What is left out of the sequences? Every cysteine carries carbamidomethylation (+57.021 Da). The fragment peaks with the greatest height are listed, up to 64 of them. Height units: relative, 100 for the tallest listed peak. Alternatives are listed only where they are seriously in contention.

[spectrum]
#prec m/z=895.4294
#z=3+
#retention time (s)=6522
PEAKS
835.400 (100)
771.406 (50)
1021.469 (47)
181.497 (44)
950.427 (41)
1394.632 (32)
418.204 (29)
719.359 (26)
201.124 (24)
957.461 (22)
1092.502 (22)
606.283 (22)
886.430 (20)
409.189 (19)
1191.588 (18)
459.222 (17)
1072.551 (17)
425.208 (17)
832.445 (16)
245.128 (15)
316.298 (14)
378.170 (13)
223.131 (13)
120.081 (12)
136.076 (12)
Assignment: EVVDYLIDPFVGGTSAADPESLSM[Oxidation]R
Confidence: 90%
Mods: oxidation on M24 | Theoretical neutral mass: 2683.2687 Da | Precursor mass error: -0.9 ppm | Cleavages seen: 10 of 24 | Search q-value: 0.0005 | Organism: Pisum sativum | Residues the ladder does not order: E1-Y5, D8-F10, G12-S15, P19-L22, S23-R25
Explained peaks: immonium F (120.081), immonium Y (136.076), a(2) (201.124), PF internal (245.128), y(3) (409.189), y(7)(2+) (418.204), b(4)-18 (425.208), DPFV internal (459.222), b(5) (606.283), b(6) (719.359), y(7)-64 (771.406), b(7) (832.445), y(7) (835.400), y(8)-64 (886.430), y(8) (950.427), y(9)-64 (957.461), y(9) (1021.469), y(10) (1092.502), b(10) (1191.588), y(14) (1394.632)

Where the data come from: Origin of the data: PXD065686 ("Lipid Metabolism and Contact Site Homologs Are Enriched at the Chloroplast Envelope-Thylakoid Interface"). The sample comes from Lathyrus oleraceus. The digestion used trypsin. Measurements were performed with Orbitrap Eclipse as the instrument.